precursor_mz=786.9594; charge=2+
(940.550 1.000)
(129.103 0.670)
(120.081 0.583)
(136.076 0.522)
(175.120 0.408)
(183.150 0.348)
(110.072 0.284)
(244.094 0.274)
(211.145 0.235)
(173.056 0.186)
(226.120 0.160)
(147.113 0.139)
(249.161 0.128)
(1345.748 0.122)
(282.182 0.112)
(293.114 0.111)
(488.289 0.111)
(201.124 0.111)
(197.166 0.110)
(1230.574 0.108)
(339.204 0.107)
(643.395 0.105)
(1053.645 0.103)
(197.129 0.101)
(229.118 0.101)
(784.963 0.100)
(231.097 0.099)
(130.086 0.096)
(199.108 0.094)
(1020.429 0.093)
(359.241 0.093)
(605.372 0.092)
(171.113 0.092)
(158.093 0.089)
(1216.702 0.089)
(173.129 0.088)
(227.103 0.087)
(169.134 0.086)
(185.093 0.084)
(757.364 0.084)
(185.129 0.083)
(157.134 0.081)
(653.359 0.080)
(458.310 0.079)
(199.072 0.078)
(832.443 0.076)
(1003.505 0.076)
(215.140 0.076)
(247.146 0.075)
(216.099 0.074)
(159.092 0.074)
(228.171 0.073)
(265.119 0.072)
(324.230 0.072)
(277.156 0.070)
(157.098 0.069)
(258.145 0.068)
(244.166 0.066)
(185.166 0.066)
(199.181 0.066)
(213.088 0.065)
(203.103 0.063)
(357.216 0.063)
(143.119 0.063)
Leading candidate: KVEYIPLIEEALR (secure)
Monoisotopic mass: 1571.8923 Da
Error: +7.6 ppm
Matched intensity: 34%
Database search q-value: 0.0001
Source protein: Acyl-CoA synthetase short-chain family member 3, mitochondrial (ACSS3, H0V0W5)
Position in protein: 225-237
Protein's organism: Cavia porcellus
Precursor neutral mass: 1571.904 Da
Stretches of unproven order: K1-V2, P6-E9, A11-L12
What each peak is:
m/z 136.076: imm Y
m/z 158.093: y1-NH3
m/z 175.120: y1
m/z 211.145: b2-NH3
m/z 228.171: b2
m/z 324.230: int IPL
m/z 339.204: b3-H2O
m/z 357.216: b3
m/z 359.241: y3
m/z 488.289: y4
m/z 653.359: int PLIEEA
m/z 940.550: y8
m/z 1053.645: y9
m/z 1216.702: y10
m/z 1345.748: y11

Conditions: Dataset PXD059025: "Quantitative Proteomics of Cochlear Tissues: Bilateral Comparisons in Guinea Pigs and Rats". Organisms in this study: Rattus norvegicus and Cavia porcellus. The sample: run type: fraction series; material: cochlea (whole tissue); health: healthy; extract: SDS-PAGE in-gel trypsin digest; fraction: gel slice 4. The proteins had been digested by trypsin. Measured on Q Exactive (HCD).